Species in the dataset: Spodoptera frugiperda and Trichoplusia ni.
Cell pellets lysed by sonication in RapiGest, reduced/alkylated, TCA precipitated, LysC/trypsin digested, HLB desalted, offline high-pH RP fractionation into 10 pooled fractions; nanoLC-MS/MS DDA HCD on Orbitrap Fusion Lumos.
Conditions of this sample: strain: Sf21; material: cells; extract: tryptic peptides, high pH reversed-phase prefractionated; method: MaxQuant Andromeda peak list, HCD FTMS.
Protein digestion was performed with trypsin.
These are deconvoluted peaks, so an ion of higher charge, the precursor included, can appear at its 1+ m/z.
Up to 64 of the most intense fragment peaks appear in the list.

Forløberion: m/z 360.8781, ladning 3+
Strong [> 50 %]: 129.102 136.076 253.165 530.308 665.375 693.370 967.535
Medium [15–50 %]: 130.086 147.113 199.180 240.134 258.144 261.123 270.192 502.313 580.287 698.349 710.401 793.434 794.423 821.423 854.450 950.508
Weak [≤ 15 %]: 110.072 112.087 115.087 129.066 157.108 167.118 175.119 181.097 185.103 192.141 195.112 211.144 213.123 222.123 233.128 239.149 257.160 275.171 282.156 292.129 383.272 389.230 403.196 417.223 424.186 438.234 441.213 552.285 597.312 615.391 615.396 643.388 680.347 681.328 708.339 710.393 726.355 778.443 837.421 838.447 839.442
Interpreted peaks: 129.102 = y_1-H2O, 136.076 = imm(Y), 967.535 = y_7, 530.308 = internal IRPY, 130.086 = y_1-NH3, 147.113 = y_1, 258.144 = y_2-NH3, 950.508 = y_7-NH3, 854.450 = y_6, 199.180 = a_2, 698.349 = y_5, 580.287 = internal RPYY, 257.160 = y_2-H2O, 438.234 = y_3, 417.223 = internal RPY, 681.328 = y_5-NH3, 424.186 = internal PYY, 275.171 = y_2, 615.396 = a_5, 837.421 = y_6-NH3, 643.388 = b_5, 383.272 = b_3, 112.087 = imm(R-NH3), 192.141 = b_3²⁺
Suggested sequence: IIRPYYQK
How sure: 0.99
Modifications: none
Precursor neutral mass: 1079.612 Da
Order taken from the database: P4-Y5